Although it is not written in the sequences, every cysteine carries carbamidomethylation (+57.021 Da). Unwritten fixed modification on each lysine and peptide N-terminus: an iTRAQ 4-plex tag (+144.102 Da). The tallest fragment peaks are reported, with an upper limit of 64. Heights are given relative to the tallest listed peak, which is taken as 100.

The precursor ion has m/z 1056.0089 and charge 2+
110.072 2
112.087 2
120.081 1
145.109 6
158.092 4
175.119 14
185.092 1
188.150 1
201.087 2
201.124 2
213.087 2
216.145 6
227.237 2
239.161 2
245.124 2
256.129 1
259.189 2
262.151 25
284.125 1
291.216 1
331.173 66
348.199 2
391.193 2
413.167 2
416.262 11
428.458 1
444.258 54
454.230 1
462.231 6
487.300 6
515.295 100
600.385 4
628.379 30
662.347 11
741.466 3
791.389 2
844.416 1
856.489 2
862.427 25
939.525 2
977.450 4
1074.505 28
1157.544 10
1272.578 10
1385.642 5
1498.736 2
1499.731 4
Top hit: ADLALIDT[+79.9663]PDAESIAESR, very high
Mods: phosphorylation on T8
Molecular formula: C83[13C]3H144N22[15N]O36P
Monoisotopic mass: 2109.9953 Da
Explained intensity: 96%
Bonds covered: 16 of 17
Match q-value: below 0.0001
Taxon: Mus musculus
Precursor neutral mass: 2110.003 Da
Residues the ladder does not order: S13-I14
Assignments:
mz,ion
515.295,b4
331.173,b2
444.258,b3
628.379,b5
1074.505,y10
862.427,y8
262.151,y2
175.119,y1
416.262,a3
662.347,y6
1157.544,y11-H3PO4
1272.578,y12-H3PO4
216.145,b1
145.109,whole tag
487.300,a4
462.231,y4
1385.642,y13-H3PO4
977.450,y9
600.385,a5
158.092,y1-NH3
741.466,b6
413.167,int(PDAE)
112.087,Imm-R-NH3
791.389,y7
856.489,b7
245.124,y2-NH3
1498.736,y14-H3PO4
213.087,int(PD)
201.087,int(AE)
201.124,int(SI)
939.525,b8-H3PO4
391.193,y3
844.416,y8-H2O
185.092,int(PD-CO)
188.150,a1
284.125,int(PDA)

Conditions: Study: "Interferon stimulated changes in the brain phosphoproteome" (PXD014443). In terms of species, the sample is from Mus musculus. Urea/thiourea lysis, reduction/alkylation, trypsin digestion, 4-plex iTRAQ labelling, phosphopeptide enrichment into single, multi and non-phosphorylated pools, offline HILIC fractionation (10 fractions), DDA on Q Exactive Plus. enzyme=trypsin.